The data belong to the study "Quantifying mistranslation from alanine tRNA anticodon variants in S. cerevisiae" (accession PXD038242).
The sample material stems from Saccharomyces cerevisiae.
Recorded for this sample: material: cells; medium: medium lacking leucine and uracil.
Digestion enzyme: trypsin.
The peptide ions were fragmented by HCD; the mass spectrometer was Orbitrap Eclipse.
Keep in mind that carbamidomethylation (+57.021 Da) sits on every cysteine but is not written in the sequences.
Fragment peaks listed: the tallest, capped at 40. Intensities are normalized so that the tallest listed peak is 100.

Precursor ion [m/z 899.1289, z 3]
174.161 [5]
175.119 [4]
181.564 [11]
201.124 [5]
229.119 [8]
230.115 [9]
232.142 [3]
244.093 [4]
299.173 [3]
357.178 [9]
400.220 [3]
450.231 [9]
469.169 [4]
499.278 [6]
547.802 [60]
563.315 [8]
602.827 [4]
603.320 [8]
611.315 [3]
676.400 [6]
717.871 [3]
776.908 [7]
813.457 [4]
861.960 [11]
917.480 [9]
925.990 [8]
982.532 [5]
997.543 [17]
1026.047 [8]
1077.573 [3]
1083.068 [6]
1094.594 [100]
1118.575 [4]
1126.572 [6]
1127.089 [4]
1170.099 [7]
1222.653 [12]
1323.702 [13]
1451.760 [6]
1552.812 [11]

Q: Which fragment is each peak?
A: 175.12 [y_1], 450.23 [y_4], 563.32 [y_5], 676.40 [y_6], 813.46 [y_7], 997.54 [y_9], 499.28 [y_9(2+)], 1094.59 [y_10], 547.80 [y_10(2+)], 1222.65 [y_11], 1323.70 [y_12], 1451.76 [y_13], 1552.81 [y_14], 776.91 [y_14(2+)], 861.96 [y_15(2+)], 925.99 [y_16(2+)], 982.53 [y_17(2+)], 1026.05 [y_18(2+)], 1083.07 [y_19(2+)], 1170.10 [y_21(2+)], 229.12 [b_2], 357.18 [b_3], 1077.57 [y_10-17], 602.83 [y_11-18(2+)], 603.32 [y_11-17(2+)], 717.87 [y_13-17(2+)], 917.48 [y_16-17(2+)], 201.12 [a_2], 230.12 [internal-TQ], 244.09 [internal-DQ], 299.17 [internal-QK[Acetyl]], 400.22 [internal-QK[Acetyl]T]

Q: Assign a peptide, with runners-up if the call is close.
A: LDQSSNSLQK[Acetyl]TQTQPPSHLLSTSR - confident, 99%